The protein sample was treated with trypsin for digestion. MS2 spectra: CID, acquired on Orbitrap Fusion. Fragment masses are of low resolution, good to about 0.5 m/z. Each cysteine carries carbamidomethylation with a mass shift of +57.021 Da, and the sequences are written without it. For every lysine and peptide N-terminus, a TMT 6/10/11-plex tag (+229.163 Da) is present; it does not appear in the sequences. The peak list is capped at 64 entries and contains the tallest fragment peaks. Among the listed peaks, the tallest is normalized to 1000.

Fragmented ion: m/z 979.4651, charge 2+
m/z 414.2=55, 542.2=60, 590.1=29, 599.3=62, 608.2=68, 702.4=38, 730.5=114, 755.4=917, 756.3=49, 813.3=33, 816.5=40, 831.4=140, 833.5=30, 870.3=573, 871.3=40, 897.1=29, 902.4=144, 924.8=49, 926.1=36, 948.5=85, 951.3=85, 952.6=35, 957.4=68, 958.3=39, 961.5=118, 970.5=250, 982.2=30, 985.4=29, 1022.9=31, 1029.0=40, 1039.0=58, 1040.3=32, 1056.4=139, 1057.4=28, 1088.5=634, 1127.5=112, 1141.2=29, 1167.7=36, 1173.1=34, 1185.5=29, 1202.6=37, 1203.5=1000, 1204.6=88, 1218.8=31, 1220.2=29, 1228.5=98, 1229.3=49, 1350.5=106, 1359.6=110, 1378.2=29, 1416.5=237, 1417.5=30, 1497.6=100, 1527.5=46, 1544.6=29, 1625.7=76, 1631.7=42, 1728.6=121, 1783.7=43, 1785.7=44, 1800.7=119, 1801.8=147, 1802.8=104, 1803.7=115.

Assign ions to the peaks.
mz,ion
608.2,y5
755.4,y6
870.3,y7
985.4,y8
1056.4,y9
1127.5,y10
1228.5,y11
1359.6,y12
1416.5,y13
1544.6,y14
1631.7,y15
816.5,y15^2+
414.2,b2
542.2,b3
599.3,b4
730.5,b5
831.4,b6
902.4,b7
1088.5,b9
1203.5,b10
1350.5,b11
1497.6,b12
1625.7,b13
1783.7,b15
1527.5,y14-NH3
813.3,b6-H2O
1185.5,b10-H2O
702.4,a5
970.5,parent-H2O^2+
756.3,y6 isotope
871.3,y7 isotope
1057.4,y9 isotope
1204.6,b10 isotope
1417.5,y13 isotope

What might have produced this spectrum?
PSQGMTAADDFFQGTR
Conf.: 99%

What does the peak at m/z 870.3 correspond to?
At m/z 870.3 the ion is y7, which denotes the last 7 residues (DFFQGTR), charge 1+.

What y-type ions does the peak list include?
y5, y6, y7, y8, y9, y10, y11, y12, y13, y14 and y15.

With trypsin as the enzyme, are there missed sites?
Zero.